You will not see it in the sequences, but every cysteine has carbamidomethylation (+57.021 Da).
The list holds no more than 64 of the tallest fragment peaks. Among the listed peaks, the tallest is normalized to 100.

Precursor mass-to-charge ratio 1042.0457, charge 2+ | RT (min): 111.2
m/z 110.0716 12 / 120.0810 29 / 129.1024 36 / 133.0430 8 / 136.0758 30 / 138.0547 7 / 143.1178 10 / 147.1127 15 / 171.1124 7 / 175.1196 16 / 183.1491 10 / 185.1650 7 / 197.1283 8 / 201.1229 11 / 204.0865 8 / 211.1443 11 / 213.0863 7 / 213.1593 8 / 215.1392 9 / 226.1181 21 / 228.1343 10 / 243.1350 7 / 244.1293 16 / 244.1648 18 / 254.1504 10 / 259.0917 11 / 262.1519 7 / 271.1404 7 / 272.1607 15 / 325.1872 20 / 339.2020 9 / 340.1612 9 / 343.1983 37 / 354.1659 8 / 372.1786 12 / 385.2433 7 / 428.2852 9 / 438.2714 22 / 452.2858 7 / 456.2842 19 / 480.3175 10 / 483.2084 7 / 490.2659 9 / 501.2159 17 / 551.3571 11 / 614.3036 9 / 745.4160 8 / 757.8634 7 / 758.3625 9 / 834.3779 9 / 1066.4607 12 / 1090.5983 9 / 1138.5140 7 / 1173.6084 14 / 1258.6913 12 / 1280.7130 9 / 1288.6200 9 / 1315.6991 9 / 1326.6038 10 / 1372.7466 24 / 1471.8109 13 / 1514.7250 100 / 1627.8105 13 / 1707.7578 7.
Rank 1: AATVLLPEDNQWELTNLR (90%)
Elemental formula: C92H147N25O30
Calculated mass: 2082.0746 Da
Mass error: +1.1 ppm
Matched intensity: 41%
Bonds covered: 8 of 17
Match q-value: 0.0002
From protein: Dynein heavy chain, cytoplasmic (GEV33_004903, A0A8J6HPC7)
Location: 478-495
Species: Tenebrio molitor
Measured neutral mass: 2082.077 Da
Assigned peaks: y(1) = 175.1196, b(3)-H2O = 226.1181, b(3) = 244.1293, internal ATV-H2O = 254.1504, internal ATV = 272.1607, b(4)-H2O = 325.1872, b(4) = 343.1983, internal ATVL = 385.2433, a(5) = 428.2852, b(5)-H2O = 438.2714, b(5) = 456.2842, b(6)-H2O = 551.3571, y(6) = 745.4160, y(12)++ = 757.8634, y(12)++ 13C = 758.3625, y(9) = 1173.6084, y(10) = 1288.6200, y(12) = 1514.7250, y(13) = 1627.8105

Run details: The sample comes from Tenebrio molitor. The sample: material: ovary; time: 1 days post-eclosion. Digested with trypsin. The peptide ions were fragmented by HCD; the mass spectrometer was Q Exactive HF.